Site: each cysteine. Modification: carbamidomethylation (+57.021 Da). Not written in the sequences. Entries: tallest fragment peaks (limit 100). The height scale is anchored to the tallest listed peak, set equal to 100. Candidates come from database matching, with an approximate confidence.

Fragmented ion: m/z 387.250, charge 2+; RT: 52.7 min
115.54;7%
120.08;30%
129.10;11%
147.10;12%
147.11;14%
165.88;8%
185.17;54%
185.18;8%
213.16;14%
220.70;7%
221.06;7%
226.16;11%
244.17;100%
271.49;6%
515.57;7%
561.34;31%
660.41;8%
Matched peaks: 147.11 = y1, 244.17 = y2, 561.34 = y5, 660.41 = y6, 213.16 = b2, 129.10 = y1-H2O, 226.16 = y2-H2O, 185.17 = a2, 120.08 = imm F
Best candidate: IVLGFPK
Reliability: secure
Theoretical neutral mass: 772.4847 Da
Intensity explained: 82%
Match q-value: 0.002
Precursor neutral mass: 772.485 Da
Residues the ladder does not order: L3-F5

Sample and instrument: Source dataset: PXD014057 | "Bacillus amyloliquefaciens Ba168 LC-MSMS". Organism: Bacillus amyloliquefaciens. The digesting enzyme was trypsin. The mass spectrometer was Q Exactive.